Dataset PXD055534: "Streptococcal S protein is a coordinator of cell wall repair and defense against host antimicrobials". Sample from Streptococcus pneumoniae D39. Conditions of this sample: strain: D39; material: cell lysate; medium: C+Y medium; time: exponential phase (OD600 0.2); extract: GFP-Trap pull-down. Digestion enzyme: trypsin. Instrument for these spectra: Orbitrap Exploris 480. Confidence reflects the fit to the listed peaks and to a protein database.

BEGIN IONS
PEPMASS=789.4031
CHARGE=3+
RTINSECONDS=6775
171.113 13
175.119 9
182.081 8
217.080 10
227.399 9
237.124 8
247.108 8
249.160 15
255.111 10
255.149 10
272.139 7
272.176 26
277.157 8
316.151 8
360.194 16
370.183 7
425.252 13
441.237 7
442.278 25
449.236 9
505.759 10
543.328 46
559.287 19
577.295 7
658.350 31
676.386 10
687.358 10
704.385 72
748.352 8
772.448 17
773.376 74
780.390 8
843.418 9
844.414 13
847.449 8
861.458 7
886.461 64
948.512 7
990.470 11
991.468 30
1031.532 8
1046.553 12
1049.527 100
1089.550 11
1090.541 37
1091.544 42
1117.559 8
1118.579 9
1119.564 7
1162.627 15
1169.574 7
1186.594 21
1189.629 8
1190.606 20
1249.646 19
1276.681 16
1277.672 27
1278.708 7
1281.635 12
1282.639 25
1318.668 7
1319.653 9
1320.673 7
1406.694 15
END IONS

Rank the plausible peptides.
YTIAQGNLANASIYIDDTPGIR 99%

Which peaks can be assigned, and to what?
{"internal-GI": 171.113, "y1": 175.119, "internal-DT": 217.080, "a2": 237.124, "b2-H2O": 247.108, "internal-IY-CO": 249.160, "internal-IY": 277.157, "b3-H2O": 360.194, "y4-NH3": 425.252, "y4": 442.278, "b4": 449.236, "y5": 543.328, "b5-H2O": 559.287, "b5": 577.295, "y6": 658.350, "b7": 748.352, "y7": 773.376, "b8-NH3": 844.414, "b8": 861.458, "y8": 886.461, "y9-H2O": 1031.532, "y9": 1049.527, "b11": 1117.559, "y10": 1162.627, "b12-H2O": 1186.594, "y11": 1249.646, "y12": 1320.673}

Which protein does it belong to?
Replicative DNA helicase (dnaB, A0A0H2ZNF7), residues 276 to 297.

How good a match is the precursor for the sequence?
Using the theoretical m/z of 789.4044, one obtains an error of -1.7 ppm.

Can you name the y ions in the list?
y1, y4, y5, y6, y7, y8, y9, y10, y11 and y12.